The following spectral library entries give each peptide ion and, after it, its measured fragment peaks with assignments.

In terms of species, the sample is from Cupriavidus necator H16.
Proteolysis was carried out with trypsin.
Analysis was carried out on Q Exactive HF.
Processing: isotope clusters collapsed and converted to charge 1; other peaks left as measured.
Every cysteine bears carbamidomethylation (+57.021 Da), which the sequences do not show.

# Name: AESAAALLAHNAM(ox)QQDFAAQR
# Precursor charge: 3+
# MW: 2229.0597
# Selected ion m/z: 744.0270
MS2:
	(101.071 75) [Imm-Q]
	(102.055 421) [Imm-E]
	(110.072 453) [Imm-H]
	(115.087 53) [internal AA-28]
	(120.082 74) [Imm-F]
	(129.102 111)
	(130.087 53)
	(130.328 47)
	(131.082 162) [internal SA-28]
	(134.768 57)
	(136.076 189)
	(137.886 43)
	(143.082 107) [internal AA]
	(155.082 328)
	(157.133 61) [internal AL-28]
	(158.093 55) [y1-17]
	(159.077 185) [internal SA]
	(167.161 49)
	(169.098 73)
	(173.092 1000) [a2]
	(175.120 257) [y1]
	(178.087 63)
	(181.061 57)
	(185.129 65) [internal AL]
	(192.078 42)
	(193.097 116)
	(199.072 66) [internal ES-18]
	(201.087 780) [b2]
	(209.104 102) [internal AH]
	(210.945 213)
	(210.967 85)
	(212.103 109) [internal SAA-18]
	(214.119 110) [internal AAA]
	(217.083 44) [internal ES]
	(221.093 135)
	(230.113 234) [internal SAA]
	(248.163 48)
	(256.166 113) [internal AAL]
	(270.110 332) [b3-18]
	(283.144 99)
	(288.119 210) [b3]
	(290.113 71)
	(299.210 64)
	(301.152 198) [internal SAAA]
	(303.178 82) [y2]
	(313.149 59)
	(323.141 97)
	(327.204 51) [internal AAAL]
	(341.147 209) [b4-18]
	(359.158 71) [b4]
	(374.215 105) [y3]
	(385.173 83)
	(412.179 70) [b5-18]
	(414.232 54)
	(445.252 112) [y4]
	(592.323 234) [y5]
	(707.346 174) [y6]
	(835.406 81) [y7]
	(909.462 63)
	(963.461 102) [y8]
	(996.494 108)
	(1047.491 61)
	(1117.552 83)
	(1231.582 116) [y11-64]
	(1295.580 99) [y11]
	(1368.609 64)
	(1439.684 54) [y13-64]
	(1753.226 63)
	(2085.828 49)
	(2278.097 47)
Confidence in the match: secure, 99%